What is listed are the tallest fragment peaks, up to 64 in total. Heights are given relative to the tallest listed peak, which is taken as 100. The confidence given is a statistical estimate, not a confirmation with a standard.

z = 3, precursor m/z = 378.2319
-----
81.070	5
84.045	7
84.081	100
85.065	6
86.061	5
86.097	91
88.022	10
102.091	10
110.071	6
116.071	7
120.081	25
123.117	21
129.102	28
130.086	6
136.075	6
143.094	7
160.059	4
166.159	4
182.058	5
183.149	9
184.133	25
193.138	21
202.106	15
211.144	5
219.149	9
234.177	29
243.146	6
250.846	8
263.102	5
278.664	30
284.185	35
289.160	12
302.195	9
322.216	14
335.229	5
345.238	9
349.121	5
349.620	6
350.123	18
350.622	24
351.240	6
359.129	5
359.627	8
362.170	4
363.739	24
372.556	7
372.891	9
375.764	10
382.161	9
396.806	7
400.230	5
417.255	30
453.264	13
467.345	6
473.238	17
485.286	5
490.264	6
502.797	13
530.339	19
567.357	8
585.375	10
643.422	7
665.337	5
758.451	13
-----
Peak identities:
| m/z | ion |
|---|---|
| 417.255 | y3+ +NRK |
| 530.339 | y4+ +L |
| 643.422 | y5+ +L |
| 322.216 | y5++ |
| 758.451 | y6+ +D |
| 453.264 | y7++ +F |
| 502.797 | y8++ +V |
| 490.264 | b4+ |
| 129.102 | y1-H2O+ |
| 130.086 | y1-NH3+ |
| 400.230 | y3-NH3+ |
| 211.144 | b2-NH3+ |
| 473.238 | b4-NH3+ |
| 372.556 | p-NH3+++ |
| 362.170 | internal-VFD |
| 84.081 | immonium K-NH3 |
| 86.097 | immonium L/I |
| 120.081 | immonium F |
| 372.891 | p-NH3+++ isotope |
Best hit: KVFDLLNRK - firm, 99%
Molecular formula: C52H89N15O13
Calculated mass: 1131.6764 Da
Precursor error: -2.3 ppm
Bonds covered: 6 of 8
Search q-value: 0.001
Taxon: Homo sapiens

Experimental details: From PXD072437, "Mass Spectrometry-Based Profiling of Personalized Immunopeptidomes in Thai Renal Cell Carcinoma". The sample under study is from Homo sapiens. The sample: material: kidney tumour tissue; clinical group: renal cell carcinoma; extract: HLA class I immunopeptides (W6/32 immunoprecipitation); fraction: 3. Enzyme field: none; sample not digested. MS used: Q Exactive HF.